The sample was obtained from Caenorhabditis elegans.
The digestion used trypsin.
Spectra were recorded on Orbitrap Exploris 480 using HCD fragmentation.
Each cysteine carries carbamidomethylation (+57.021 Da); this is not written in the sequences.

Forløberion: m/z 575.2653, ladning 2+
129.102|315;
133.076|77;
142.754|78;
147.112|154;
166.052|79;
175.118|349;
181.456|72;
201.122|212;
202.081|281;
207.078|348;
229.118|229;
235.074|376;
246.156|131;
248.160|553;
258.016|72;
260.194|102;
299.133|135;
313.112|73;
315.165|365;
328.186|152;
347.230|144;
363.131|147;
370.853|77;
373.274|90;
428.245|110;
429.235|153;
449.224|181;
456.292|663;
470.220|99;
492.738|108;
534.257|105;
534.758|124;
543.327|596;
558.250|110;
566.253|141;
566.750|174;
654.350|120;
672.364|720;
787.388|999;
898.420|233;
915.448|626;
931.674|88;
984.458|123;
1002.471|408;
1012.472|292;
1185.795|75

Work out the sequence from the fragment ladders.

Precursor neutral mass is 1148.516 Da (m/z 575.2653, charge state 2+).

Here is the y series, read from the C-terminus and starting from water plus a proton (19.018):
y1 175.118: +156.100 = R
y2 246.156: +71.038 = A
y4 456.292: +210.136 = a mass that would fit L/I + P
y5 543.327: +87.035 = S
y6 672.364: +129.037 = E
y7 787.388: +115.024 = D
y8 915.448: +128.060 = Q
y9 1002.471: +87.023 = S
Remainder from the last y ion to MH+: 147.05 = M(+15.99)

The b series goes from the N-terminus, and its starting value is a proton (1.007):
b2 235.074: +234.067 = a mass that would fit M(+15.99) + S
b3 363.131: +128.057 = Q

The steps fix M[Oxidation]SQDES<gap 210.136>AR, where a mass stands for residues that they leave open.

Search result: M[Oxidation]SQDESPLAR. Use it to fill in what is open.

210.136: PL, 210.137 by calculation
Total: 1148.513 Da calculated, 1148.516 Da from the precursor.

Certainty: confident
Assignments: 175.118 [y1], 207.078 [a2], 235.074 [b2], 246.156 [y2], 299.133 [b3-CH4SO], 363.131 [b3], 449.224 [y8-H2O^2], 456.292 [y4], 492.738 [y9-H2O^2], 543.327 [y5], 566.253 [parent-H2O^2], 566.750 [parent-NH3^2], 654.350 [y6-H2O], 672.364 [y6], 787.388 [y7], 898.420 [y8-NH3], 915.448 [y8], 984.458 [y9-H2O], 1002.471 [y9]